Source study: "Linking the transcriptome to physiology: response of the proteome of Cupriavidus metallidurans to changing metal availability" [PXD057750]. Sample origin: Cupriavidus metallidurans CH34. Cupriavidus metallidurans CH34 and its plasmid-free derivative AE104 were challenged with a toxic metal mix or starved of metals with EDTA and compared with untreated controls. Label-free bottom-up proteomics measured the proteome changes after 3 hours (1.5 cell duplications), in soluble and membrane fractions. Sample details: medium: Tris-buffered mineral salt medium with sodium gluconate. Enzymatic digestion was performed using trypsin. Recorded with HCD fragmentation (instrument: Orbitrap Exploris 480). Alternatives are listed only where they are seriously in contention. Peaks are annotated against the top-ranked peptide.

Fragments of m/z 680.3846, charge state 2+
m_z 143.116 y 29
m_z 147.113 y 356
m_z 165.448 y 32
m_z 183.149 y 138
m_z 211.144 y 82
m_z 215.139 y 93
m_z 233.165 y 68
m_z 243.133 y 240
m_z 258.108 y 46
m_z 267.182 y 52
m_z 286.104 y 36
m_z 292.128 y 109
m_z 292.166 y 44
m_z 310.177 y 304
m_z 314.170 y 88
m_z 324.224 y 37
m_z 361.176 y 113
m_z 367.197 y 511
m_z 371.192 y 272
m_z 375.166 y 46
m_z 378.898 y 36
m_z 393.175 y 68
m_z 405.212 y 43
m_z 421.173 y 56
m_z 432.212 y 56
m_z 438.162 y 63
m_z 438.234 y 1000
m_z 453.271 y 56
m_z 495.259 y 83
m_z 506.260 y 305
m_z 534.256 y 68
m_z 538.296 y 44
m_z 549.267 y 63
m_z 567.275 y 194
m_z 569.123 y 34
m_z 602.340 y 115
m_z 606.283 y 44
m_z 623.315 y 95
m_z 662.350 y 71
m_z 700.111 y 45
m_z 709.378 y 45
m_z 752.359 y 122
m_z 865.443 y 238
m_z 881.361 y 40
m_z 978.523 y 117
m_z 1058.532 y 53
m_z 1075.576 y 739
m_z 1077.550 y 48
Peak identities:
147.113,y1 +K
310.177,y2 +Y
367.197,y3 +G
495.259,y4 +Q
623.315,y5 +Q
752.359,y6 +E
865.443,y7 +L
978.523,y8 +I
1075.576,y9 +P
538.296,y9^2
602.340,y10^2 +K
292.166,y2-H2O
606.283,y5-NH3
267.182,b3-H2O
183.149,internal PI-CO
211.144,internal PI
215.139,internal LE-CO
243.133,internal LE
258.108,internal EQ
371.192,internal LEQ
453.271,internal PILE
Peptide call: GVKPILEQQGYK
Posterior probability: 99%
Explained intensity: 57%; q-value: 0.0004; Precursor neutral mass: 1358.755 Da; Residues the ladder does not order: G1-V2